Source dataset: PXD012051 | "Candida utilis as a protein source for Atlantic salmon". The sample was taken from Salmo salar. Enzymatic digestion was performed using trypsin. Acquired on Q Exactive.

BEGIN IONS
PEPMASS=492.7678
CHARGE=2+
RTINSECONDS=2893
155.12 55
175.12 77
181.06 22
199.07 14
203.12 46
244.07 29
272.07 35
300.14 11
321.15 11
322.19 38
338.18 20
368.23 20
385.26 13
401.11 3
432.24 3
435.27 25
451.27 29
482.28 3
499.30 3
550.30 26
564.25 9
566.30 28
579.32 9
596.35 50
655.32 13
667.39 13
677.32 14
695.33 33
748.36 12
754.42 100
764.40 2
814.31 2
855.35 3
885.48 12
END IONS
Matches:
1. VMSAPNPLR, 99%
Monoisotopic mass: 983.5222 Da
Explained intensity: 44%
Backbone bonds with an ion: 6 of 8
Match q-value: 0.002
Residues whose order the peaks leave open: V1-M2, P7-L8
What each peak is:
| m/z | ion |
|---|---|
| 175.12 | y1+ |
| 203.12 | a2+ |
| 300.14 | b3-H2O+ |
| 368.23 | y3-NH3+ |
| 385.26 | y3+ |
| 482.28 | y4-NH3+ |
| 499.30 | y4+ |
| 579.32 | y5-NH3+ |
| 596.35 | y5+ |
| 667.39 | y6+ |
| 754.42 | y7+ |